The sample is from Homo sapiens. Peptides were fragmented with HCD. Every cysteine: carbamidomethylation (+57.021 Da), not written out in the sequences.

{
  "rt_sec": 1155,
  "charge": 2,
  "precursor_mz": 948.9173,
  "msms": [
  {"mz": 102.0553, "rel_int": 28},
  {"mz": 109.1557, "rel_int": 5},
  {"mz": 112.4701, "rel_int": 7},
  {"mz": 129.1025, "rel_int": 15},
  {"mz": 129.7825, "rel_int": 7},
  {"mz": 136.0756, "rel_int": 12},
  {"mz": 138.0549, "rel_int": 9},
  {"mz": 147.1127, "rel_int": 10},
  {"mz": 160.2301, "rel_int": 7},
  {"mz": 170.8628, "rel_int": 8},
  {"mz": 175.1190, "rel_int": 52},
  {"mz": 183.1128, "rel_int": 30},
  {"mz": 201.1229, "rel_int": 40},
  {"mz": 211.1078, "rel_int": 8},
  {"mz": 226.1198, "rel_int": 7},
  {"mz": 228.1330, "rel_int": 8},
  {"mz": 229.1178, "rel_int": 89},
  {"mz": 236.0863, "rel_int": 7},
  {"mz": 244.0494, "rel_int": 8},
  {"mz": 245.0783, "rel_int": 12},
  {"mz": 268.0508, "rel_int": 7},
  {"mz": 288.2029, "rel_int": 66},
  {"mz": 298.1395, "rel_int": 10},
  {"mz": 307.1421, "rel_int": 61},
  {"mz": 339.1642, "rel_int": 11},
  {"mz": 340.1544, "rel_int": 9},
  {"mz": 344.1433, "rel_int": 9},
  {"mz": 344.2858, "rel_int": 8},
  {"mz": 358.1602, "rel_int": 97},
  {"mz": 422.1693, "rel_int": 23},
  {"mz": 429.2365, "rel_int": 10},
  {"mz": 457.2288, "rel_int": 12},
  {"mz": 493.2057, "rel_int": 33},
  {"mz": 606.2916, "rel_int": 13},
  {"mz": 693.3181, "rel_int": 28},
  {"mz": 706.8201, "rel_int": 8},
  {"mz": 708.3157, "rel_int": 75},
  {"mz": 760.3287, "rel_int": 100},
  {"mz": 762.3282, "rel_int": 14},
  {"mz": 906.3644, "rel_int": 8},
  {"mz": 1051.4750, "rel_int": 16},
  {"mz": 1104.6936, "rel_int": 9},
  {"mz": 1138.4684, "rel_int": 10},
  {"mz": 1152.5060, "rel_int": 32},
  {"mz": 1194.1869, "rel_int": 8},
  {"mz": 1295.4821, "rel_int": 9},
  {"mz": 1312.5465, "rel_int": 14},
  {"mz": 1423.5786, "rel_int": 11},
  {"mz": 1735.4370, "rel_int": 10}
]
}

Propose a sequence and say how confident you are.
LDEVQCTGTEASLADCK, confident

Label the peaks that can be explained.
102.0553 -> imm. E | 129.1025 -> y1-H2O | 147.1127 -> y1 | 201.1229 -> a2 | 211.1078 -> b2-H2O | 228.1330 -> int(VQ) | 229.1178 -> b2 | 245.0783 -> int(DE) | 307.1421 -> y2 | 344.1433 -> int(DEV) | 358.1602 -> b3 | 422.1693 -> y3 | 429.2365 -> a4 | 457.2288 -> b4 | 493.2057 -> y4 | 606.2916 -> y5 | 693.3181 -> y6 | 1051.4750 -> y10 | 1312.5465 -> y12 | 1423.5786 -> y13-NH3